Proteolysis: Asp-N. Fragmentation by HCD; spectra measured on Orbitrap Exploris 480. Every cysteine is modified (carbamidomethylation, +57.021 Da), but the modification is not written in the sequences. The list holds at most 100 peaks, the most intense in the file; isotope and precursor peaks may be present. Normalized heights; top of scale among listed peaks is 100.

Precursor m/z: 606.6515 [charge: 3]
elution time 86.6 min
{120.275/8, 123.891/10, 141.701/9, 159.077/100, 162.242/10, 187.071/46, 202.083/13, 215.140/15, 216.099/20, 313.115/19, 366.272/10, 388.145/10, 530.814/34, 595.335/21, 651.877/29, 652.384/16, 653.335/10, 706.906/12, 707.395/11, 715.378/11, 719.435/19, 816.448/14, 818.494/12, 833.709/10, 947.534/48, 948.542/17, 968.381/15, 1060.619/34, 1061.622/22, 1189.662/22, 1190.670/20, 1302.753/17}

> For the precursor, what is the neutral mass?
Mass (neutral) 1816.933 Da, computed as (m/z − 1.00728) × 3.

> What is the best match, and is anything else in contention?
DANSQLEIEVTRKMAL
Conf.: very strong, 99%

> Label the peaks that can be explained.
818.494,y7
947.534,y8
1060.619,y9
530.814,y9 2+
1189.662,y10
595.335,y10 2+
1302.753,y11
651.877,y11 2+
816.448,y14 2+
187.071,b2
388.145,b4
706.906,y12-H2O 2+
707.395,y12-NH3 2+
159.077,a2
202.083,int NS
216.099,int SQ
652.384,y11 2+ isotope
948.542,y8 isotope
1061.622,y9 isotope
1190.670,y10 isotope